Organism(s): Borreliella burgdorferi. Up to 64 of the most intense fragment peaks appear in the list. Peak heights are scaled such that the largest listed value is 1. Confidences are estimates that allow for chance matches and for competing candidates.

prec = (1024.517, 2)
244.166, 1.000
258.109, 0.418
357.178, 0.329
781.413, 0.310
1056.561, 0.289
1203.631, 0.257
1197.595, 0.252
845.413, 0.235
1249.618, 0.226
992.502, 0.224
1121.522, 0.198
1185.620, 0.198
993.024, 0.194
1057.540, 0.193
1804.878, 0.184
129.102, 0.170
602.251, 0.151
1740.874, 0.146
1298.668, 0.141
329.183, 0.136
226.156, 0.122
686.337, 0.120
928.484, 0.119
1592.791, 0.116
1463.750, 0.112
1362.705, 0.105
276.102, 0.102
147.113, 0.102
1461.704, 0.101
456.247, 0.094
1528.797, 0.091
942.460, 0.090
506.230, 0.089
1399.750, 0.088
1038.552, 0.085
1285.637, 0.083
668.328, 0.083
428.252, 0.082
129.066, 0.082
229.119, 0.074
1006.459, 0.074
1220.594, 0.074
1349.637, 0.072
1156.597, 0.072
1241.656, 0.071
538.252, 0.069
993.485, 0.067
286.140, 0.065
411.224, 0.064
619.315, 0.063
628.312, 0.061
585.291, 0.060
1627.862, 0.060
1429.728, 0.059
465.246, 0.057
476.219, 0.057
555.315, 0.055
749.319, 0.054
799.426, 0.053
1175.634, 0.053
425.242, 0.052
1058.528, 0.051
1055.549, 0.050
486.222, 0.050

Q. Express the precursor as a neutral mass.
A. 2047.019 Da [(m/z − 1.00728) × 2].

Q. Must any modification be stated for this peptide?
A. Yes. Modification list: oxidation on M15.

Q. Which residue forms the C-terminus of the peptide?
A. K = lysine.

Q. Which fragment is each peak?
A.
147.113  y1 +K
244.166  y2 +P
506.230  y4 +M[Oxidation]D
619.315  y5 +L
845.413  y7 +PE
1121.522  y9 +EF
1249.618  y10 +K
1362.705  y11 +L
1463.750  y12 +T
1592.791  y13 +E
129.066  b2 +AG
258.109  b3 +E
357.178  b4 +V
456.247  b5 +V
585.291  b6 +E
686.337  b7 +T
799.426  b8 +L
1056.561  b10 +KE
1203.631  b11 +F
1429.728  b13 +PE
1804.878  b16 +LM[Oxidation]D
129.102  y1-H2O
226.156  y2-H2O
555.315  y5-CH4SO
928.484  y8-CH4SO
1399.750  y12-CH4SO
1528.797  y13-CH4SO
1627.862  y14-CH4SO
668.328  b7-H2O
781.413  b8-H2O
1038.552  b10-H2O
1185.620  b11-H2O
1740.874  b16-CH4SO
942.460  b17-H2O++
329.183  a4
428.252  a5
1175.634  a11
229.119  int(EV)
286.140  int(GEV)
602.251  int(PELM[Oxidation]D)

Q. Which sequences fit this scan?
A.
1. AGEVVETLKEFPELM[Oxidation]DPK (0.99)